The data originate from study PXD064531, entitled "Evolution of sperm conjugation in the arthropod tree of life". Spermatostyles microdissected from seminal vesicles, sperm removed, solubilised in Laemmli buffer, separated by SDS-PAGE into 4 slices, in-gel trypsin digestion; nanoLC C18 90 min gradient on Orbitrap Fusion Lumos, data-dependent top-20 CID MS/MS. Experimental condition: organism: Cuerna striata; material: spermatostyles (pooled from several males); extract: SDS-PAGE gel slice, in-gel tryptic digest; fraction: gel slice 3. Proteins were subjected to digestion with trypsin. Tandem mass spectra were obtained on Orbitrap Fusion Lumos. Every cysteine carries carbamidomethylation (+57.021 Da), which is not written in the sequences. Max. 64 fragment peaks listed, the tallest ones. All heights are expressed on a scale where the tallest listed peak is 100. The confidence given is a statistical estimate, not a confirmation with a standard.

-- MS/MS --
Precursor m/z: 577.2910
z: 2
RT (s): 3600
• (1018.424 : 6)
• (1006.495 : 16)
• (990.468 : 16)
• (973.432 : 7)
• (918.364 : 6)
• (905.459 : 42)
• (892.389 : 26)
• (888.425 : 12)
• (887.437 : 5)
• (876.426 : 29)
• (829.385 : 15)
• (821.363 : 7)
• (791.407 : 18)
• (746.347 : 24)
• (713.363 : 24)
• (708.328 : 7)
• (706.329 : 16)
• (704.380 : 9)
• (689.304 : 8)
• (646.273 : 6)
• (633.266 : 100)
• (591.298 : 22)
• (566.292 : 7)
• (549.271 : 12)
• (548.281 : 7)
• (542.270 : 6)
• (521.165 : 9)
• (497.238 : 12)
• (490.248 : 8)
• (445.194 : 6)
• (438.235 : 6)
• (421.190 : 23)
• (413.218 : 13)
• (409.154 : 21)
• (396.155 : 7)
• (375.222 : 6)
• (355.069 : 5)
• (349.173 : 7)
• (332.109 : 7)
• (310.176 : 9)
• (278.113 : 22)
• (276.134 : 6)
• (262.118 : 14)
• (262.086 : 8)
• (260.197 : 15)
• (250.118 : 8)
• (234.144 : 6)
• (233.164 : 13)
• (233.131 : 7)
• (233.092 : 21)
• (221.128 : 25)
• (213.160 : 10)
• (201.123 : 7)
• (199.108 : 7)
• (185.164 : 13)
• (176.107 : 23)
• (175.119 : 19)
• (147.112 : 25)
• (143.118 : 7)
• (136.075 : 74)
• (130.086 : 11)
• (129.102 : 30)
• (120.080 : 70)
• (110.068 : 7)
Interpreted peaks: y1 at 147.112, y2 at 260.197, y3 at 375.222, y4 at 490.248, y5 at 591.298, y6 at 704.380, y7 at 791.407, y8 at 905.459, y9 at 1006.495, y1-H2O at 129.102, y1-NH3 at 130.086, y8-H2O at 887.437, y8-NH3 at 888.425, a2 at 221.128, internal TDD at 332.109, internal LTDD at 445.194, imm F at 120.080
Match: FTNSLTDDIK, 99%
Modified residues: none
Monoisotopic mass: 1152.5663 Da
Precursor error: +1.0 ppm
Explained intensity: 31%
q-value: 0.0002